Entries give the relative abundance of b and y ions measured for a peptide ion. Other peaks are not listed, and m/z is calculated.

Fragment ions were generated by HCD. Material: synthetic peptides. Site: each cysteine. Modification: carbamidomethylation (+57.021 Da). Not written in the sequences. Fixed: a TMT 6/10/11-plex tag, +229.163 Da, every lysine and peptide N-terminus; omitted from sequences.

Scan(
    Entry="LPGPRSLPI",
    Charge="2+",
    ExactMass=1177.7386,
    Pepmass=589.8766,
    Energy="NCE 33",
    mz=np.array([836.499, 343.254, 229.155, 837.514, 475.803, 375.745, 419.261, 524.329, 950.598, 418.753, 497.328, 739.446, 440.307, 682.425]),
    intensity=np.array([100, 95, 38, 36, 17, 11, 11, 7, 6, 5, 4, 2, 1, 1]),
    label=["y8", "b1", "y2", "b6", "b7 2+", "b5 2+", "b6 2+", "b8 2+", "b7", "y8 2+", "b3", "y7", "b2", "y6"]
)

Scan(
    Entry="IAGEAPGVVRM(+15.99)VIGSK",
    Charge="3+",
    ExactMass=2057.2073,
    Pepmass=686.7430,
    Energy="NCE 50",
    mz=np.array([600.355, 671.393, 343.254, 825.467, 376.276, 520.329, 414.291, 633.413, 471.313, 463.308, 924.535, 732.482, 768.445, 1023.604, 590.356, 1425.809, 1682.946, 798.461, 518.313]),
    intensity=np.array([100, 75, 61, 49, 48, 48, 32, 29, 23, 21, 17, 10, 8, 7, 4, 4, 4, 3, 2]),
    label=["b4", "b5", "b1", "b7", "y1", "y3", "b2", "y4", "b3", "y2", "b8", "y5", "b6", "b9", "b10 2+", "b12", "b15", "b14 2+", "y7 2+"]
)

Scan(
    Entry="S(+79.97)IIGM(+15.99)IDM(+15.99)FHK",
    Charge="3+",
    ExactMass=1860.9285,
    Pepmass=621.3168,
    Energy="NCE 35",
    mz=np.array([376.276, 513.335, 257.171, 660.403, 623.337, 404.223, 680.358, 330.705, 397.169, 461.736, 827.394, 518.278, 922.465, 510.253, 620.307, 1055.505, 807.438, 676.849, 940.478]),
    intensity=np.array([100, 92, 81, 30, 29, 26, 26, 25, 18, 16, 15, 7, 5, 4, 4, 4, 3, 2, 2]),
    label=["y1", "y2", "y2 2+", "y3", "b3", "y4 2+", "b4", "y3 2+", "b1", "y5 2+", "b5", "y6 2+", "y5", "b2", "y8 2+", "b7", "y4", "y9 2+", "b6"]
)

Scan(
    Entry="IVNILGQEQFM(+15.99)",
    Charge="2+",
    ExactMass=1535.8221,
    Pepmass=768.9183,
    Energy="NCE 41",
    mz=np.array([556.366, 669.450, 166.053, 782.534, 343.254, 442.323, 313.122, 839.555, 967.614, 1096.656]),
    intensity=np.array([100, 73, 42, 29, 28, 26, 24, 17, 9, 5]),
    label=["b3", "b4", "y1", "b5", "b1", "b2", "y2", "b6", "b7", "b8"]
)

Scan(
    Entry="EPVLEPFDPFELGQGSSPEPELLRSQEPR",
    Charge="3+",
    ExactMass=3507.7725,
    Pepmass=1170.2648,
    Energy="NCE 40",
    mz=np.array([1177.093, 272.172, 359.213, 797.461, 555.334, 668.418, 1156.609, 175.119, 456.266, 612.838, 990.511, 616.305, 1224.670, 725.886, 933.969, 998.574, 1041.582, 1356.667, 499.791, 529.273, 841.429, 894.513, 905.458, 1450.765, 401.214, 812.918, 1055.032, 1128.566, 1477.730, 772.406, 1234.606, 1529.773, 1575.791, 1681.850]),
    intensity=np.array([100, 86, 75, 58, 39, 35, 30, 23, 19, 19, 15, 13, 13, 6, 5, 5, 5, 5, 4, 4, 4, 3, 3, 3, 2, 2, 2, 2, 2, 1, 1, 1, 1, 1]),
    label=["y21 2+", "y2", "b1", "b5", "b3", "b4", "b8", "y1", "b2", "y10 2+", "y18 2+", "y5", "y10", "y12 2+", "y17 2+", "y8", "b7", "y24 2+", "y8 2+", "y4", "y15 2+", "b6", "y16 2+", "y12", "y3", "y14 2+", "y19 2+", "y20 2+", "y26 2+", "y6", "y22 2+", "b11", "y28 2+", "y15"]
)

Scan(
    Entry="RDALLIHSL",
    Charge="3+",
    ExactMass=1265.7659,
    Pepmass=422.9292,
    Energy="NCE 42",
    mz=np.array([110.071, 399.755, 343.213, 685.419, 798.503, 251.153, 286.671, 132.102, 456.297, 219.134, 572.335, 193.639, 356.193, 501.298, 911.588]),
    intensity=np.array([100, 33, 24, 18, 18, 15, 12, 9, 6, 5, 4, 2, 2, 2, 1]),
    label=["Imm-H", "b5 2+", "b4 2+", "b4", "b5", "b2 2+", "b3 2+", "y1", "b6 2+", "y2", "b3", "b1 2+", "y3", "b2", "b6"]
)

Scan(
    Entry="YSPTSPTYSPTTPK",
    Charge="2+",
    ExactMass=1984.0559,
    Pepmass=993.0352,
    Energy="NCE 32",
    mz=np.array([473.328, 480.266, 772.477, 765.398, 393.234, 1213.594, 1220.672, 859.509, 376.276, 1126.562, 1505.805, 1512.742, 574.376, 678.366, 963.498, 1022.572, 1307.704, 1592.837, 1411.694, 753.406, 796.922, 1123.620, 675.424, 610.840]),
    intensity=np.array([100, 53, 51, 36, 30, 28, 28, 25, 22, 22, 18, 18, 15, 14, 13, 9, 8, 7, 6, 4, 4, 4, 3, 2]),
    label=["y2", "b2", "y5", "b5", "b1", "b9", "y9", "y6", "y1", "b8", "y12", "b12", "y3", "b4", "b7", "y7", "y10", "y13", "b11", "y12 2+", "y13 2+", "y8", "y4", "y9 2+"]
)

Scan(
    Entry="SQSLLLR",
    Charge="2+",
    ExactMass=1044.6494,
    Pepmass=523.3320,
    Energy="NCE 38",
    mz=np.array([175.119, 645.377, 758.461, 532.293, 871.545, 729.462, 445.261, 317.202, 601.403, 288.203, 401.287]),
    intensity=np.array([100, 88, 78, 48, 19, 13, 12, 11, 9, 7, 3]),
    label=["y1", "b4", "b5", "b3", "b6", "y6", "b2", "b1", "y5", "y2", "y3"]
)

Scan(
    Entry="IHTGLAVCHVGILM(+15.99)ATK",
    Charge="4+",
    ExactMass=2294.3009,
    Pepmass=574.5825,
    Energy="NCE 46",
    mz=np.array([411.755, 343.254, 319.695, 376.276, 477.323, 480.313, 376.237, 822.503, 548.361, 240.660, 638.382, 751.466, 921.564, 291.184, 461.290, 581.361, 1081.603, 541.305, 609.834, 687.879]),
    intensity=np.array([100, 89, 82, 65, 58, 57, 48, 48, 47, 42, 41, 34, 32, 24, 13, 13, 13, 10, 5, 2]),
    label=["b6 2+", "b1", "b4 2+", "y1", "y2", "b2", "b5 2+", "b6", "y3", "b2 2+", "b4", "b5", "y6", "b3 2+", "b7 2+", "b3", "b8", "b8 2+", "b9 2+", "b11 2+"]
)